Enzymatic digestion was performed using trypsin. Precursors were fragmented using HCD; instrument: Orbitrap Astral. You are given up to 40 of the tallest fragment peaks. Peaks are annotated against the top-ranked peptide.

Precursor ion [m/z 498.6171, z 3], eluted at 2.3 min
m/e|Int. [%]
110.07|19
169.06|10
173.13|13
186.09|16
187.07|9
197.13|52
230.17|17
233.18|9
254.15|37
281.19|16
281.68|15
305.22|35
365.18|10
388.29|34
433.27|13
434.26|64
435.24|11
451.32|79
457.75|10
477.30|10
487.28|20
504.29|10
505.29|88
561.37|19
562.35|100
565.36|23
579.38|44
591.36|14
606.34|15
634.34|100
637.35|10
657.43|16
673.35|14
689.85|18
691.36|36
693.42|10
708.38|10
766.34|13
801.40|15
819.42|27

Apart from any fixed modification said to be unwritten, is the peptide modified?
Yes, the peptide is modified: a TMTpro tag on the N-terminus and a TMTpro tag on K7.

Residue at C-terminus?
Lysine, K.

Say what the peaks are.
281.68 [y2-NH3 2+], 433.27 [b1], 451.32 [y1], 457.75 [y5 2+], 561.37 [y2-H2O], 562.35 [y2-NH3], 579.38 [y2], 637.35 [b3]

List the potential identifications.
(+304.21)-QFGFMQK(+304.21)
Chance of being right: 99%

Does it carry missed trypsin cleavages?
The peptide contains none.

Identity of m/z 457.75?
At m/z 457.75 the ion is y5 2+, which denotes the last 5 residues (GFMQK), charge 2+.

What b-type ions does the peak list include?
b1 and b3.